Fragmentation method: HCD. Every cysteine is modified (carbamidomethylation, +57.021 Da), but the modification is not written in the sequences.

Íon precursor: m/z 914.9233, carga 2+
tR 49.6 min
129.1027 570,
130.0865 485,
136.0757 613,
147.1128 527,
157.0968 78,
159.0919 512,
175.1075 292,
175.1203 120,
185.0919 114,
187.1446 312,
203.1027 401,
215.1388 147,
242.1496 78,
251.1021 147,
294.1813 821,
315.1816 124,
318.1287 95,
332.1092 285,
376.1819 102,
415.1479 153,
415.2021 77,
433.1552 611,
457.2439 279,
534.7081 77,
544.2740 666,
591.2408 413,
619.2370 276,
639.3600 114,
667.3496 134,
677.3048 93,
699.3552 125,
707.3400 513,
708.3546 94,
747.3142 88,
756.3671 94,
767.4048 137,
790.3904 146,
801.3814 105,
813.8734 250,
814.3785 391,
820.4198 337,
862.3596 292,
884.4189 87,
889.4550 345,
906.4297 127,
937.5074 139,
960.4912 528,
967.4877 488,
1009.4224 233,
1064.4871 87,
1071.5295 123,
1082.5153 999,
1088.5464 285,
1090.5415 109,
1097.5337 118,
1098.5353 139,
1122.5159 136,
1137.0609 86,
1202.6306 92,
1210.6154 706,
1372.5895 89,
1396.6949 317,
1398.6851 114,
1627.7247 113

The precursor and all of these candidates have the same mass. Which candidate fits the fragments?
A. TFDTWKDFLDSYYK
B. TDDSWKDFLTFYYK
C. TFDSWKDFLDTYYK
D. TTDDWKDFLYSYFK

D fits best. The matched b and y ions number 1 for A, 2 for B, 2 for C and 20 for D.

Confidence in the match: firm
Fragment annotation:
y1-H2O 129.1027
y1-NH3 130.0865
imm(Y) 136.0757
y1 147.1128
imm(W) 159.0919
a2 175.1075
b2-H2O 185.0919
b2 203.1027
internal YS 251.1021
y2 294.1813
internal WK 315.1816
b3 318.1287
internal TDD 332.1092
b4-H2O 415.1479
b4 433.1552
y3 457.2439
y4 544.2740
a5 591.2408
b5 619.2370
y5 707.3400
y11^2 756.3671
y12^2 813.8734
y12^2 M+1 814.3785
y6 820.4198
b7 862.3596
y7 967.4877
b8 1009.4224
y8 1082.5153
b9 1122.5159
y9 1210.6154
b11 1372.5895
y10 1396.6949
Apparently also in the isolation window: ADQELLMYSHDNIICGITSVAFSR (3+), giving y1 175.1203, y7 767.4048, b7 801.3814, y9 937.5074, y10 1097.5337